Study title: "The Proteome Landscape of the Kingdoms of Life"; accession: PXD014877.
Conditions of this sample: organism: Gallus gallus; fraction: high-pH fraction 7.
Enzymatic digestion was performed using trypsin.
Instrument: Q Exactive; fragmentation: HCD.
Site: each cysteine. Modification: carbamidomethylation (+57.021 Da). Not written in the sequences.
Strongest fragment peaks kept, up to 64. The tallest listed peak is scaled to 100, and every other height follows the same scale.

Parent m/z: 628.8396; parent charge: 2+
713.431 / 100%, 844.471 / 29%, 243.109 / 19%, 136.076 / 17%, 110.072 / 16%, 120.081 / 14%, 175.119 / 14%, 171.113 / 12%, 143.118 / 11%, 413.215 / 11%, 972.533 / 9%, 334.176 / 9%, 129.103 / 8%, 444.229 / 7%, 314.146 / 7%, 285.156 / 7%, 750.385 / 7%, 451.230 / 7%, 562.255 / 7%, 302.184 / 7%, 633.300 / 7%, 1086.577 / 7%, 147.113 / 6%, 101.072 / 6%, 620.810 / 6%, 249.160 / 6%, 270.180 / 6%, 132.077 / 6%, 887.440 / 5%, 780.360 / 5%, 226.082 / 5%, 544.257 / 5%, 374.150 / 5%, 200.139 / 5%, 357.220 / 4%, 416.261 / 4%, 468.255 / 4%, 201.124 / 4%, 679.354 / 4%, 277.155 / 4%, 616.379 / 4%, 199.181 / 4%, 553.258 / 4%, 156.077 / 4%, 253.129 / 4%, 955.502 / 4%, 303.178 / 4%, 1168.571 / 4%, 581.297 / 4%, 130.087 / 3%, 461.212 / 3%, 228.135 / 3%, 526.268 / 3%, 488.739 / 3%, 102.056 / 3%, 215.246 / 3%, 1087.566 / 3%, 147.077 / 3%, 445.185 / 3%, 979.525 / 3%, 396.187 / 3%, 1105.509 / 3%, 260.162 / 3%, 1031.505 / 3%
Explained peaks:
175.119 → y1+
303.178 → y2+
416.261 → y3+
616.379 → y5+
713.431 → y6+
357.220 → y6++
844.471 → y7+
972.533 → y8+
1086.577 → y9+
171.113 → b2+
285.156 → b3+
413.215 → b4+
544.257 → b5+
955.502 → y8-NH3+
396.187 → b4-NH3+
143.118 → a2+
201.124 → int SL
243.109 → int NQ
314.146 → int ANQ
374.150 → int NQM
445.185 → int ANQM
101.072 → Q immonium
Possible peptides:
1. VANQMPSLLQR	0.99
Modifications: none
Elemental formula: C53H93N17O16S
Monoisotopic mass: 1255.6707 Da
Mass error: -4.8 ppm
Explained intensity: 54%
Bonds covered: 8 of 10
Organism: Gallus gallus
Precursor neutral mass: 1255.665 Da
Another precursor seems to contribute: GDYHRYLAEFATGNDR, charge 3, m/z 628.96; its peaks: y4+ 461.212, y5+ 562.255, y6+ 633.300, y7+ 780.360, b9+ 1105.509